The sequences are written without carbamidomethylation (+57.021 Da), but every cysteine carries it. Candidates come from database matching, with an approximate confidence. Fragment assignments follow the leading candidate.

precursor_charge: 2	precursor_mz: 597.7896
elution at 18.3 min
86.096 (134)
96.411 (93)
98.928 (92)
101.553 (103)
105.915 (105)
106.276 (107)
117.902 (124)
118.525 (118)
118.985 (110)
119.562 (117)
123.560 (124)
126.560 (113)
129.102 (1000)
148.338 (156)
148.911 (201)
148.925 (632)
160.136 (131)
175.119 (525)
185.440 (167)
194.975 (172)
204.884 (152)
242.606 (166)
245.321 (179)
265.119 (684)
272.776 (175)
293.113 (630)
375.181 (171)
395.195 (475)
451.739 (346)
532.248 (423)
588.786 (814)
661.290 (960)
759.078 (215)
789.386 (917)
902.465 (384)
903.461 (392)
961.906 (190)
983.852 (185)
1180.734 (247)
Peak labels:
y1: 175.119
y4: 532.248
y5: 661.290
y6: 789.386
y6++: 395.195
y7: 902.465
y7++: 451.739
b2: 293.113
a2: 265.119
precursor-H2O++: 588.786
imm L/I: 86.096
y7 13C: 903.461
Call: EYIKENQDR (almost certain)
Modifications: none; Theoretical neutral mass: 1193.5677 Da; Matched intensity: 56%; Backbone bonds with an ion: 5 of 8; Neutral mass: 1193.565 Da

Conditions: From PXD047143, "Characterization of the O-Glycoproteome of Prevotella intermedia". This sample is of Prevotella intermedia ATCC 25611 = DSM 20706 origin. Experimental condition: strain: ATCC 25611. The protein sample was treated with trypsin for digestion. The spectra were recorded on Orbitrap Fusion Lumos.